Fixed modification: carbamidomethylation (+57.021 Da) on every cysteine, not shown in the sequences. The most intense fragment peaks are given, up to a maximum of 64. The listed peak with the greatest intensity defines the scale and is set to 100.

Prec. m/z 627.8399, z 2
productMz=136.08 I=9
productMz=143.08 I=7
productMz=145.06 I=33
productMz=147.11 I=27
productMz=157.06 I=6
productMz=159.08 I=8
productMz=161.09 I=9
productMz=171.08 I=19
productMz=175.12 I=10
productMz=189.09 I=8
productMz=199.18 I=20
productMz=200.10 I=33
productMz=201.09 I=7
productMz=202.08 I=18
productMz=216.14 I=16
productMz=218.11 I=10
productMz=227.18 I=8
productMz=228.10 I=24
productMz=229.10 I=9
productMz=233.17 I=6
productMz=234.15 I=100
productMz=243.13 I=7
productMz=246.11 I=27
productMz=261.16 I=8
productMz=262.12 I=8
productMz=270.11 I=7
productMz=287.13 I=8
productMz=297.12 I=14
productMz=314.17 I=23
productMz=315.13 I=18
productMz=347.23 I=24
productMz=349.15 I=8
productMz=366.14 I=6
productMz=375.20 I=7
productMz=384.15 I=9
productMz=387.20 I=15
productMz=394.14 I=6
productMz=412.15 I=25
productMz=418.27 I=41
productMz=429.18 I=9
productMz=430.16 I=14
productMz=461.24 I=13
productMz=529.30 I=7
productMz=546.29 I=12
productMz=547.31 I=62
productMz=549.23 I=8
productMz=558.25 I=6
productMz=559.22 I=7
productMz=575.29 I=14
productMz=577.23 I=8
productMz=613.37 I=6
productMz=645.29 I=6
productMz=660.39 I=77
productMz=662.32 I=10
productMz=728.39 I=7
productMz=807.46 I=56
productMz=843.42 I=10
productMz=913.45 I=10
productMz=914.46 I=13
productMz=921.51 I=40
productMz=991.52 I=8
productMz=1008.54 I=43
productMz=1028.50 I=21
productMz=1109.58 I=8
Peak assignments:
175.12: y1 +R
387.20: y3 +PD
613.37: y5 +LI
728.39: y6 +D
843.42: y7 +D
914.46: y8 +A
1028.50: y9 +N
227.18: b2 +IL
199.18: a2
Proposed peptide: ILNADDLIPDR (confidence 0.90)
Elemental formula: C54H91N15O19
Error: +2.9 ppm
Share of listed intensity explained: 10%
Cleavages seen: 7 of 10
Precursor neutral mass: 1253.665 Da

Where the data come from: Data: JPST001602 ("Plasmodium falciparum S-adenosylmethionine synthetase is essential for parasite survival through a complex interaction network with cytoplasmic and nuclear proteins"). Experimental condition: organism: Plasmodium falciparum; strain: NF54; extract: streptavidin pull-down of biotinylated proteins; method: nanoLC-MS/MS Orbitrap Exploris 480 DDA positive mode. The proteins were cleaved with trypsin. Peptides were fragmented with HCD.